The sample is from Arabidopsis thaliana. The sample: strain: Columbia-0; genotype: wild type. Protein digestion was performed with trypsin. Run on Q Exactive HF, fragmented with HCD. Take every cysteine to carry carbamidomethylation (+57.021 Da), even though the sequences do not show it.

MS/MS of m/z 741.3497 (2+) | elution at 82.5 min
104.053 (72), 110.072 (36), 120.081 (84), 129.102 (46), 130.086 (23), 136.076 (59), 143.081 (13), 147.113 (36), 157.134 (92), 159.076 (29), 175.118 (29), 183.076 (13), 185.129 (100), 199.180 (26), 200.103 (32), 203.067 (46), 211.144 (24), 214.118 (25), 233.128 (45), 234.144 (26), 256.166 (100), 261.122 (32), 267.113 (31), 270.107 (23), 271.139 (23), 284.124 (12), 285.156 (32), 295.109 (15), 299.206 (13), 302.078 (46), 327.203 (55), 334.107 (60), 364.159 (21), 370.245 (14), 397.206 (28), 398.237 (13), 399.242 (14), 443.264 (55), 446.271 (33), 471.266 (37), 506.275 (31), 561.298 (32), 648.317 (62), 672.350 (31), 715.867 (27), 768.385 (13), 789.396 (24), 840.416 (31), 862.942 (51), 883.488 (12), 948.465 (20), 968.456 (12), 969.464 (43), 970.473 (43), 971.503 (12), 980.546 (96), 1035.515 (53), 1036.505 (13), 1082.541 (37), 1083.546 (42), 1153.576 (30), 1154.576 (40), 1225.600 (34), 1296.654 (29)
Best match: GEPYSEEAIALM[+15.9949]R
Confidence: 0.99
PTMs: oxidation on M12 | Calculated monoisotopic mass: 1480.6868 Da | Precursor mass error: -1.3 ppm | Matched intensity: 15% | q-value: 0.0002 | Order not shown by the fragments: G1-E2, S5-I9, A10-M12
Fragment matches: y1 at 175.118, y4 at 506.275, y9 at 1035.515, y11^2 at 648.317, b3 at 284.124, a2 at 159.076, immonium M at 104.053, immonium Y at 136.076
Another precursor seems to contribute: ALAAALEAEELYSK (2+), giving y1 at 147.113, b2 at 185.129, y2 at 234.144, b3 at 256.166, b4 at 327.203, y3 at 397.206, b5 at 398.237, y8 at 968.456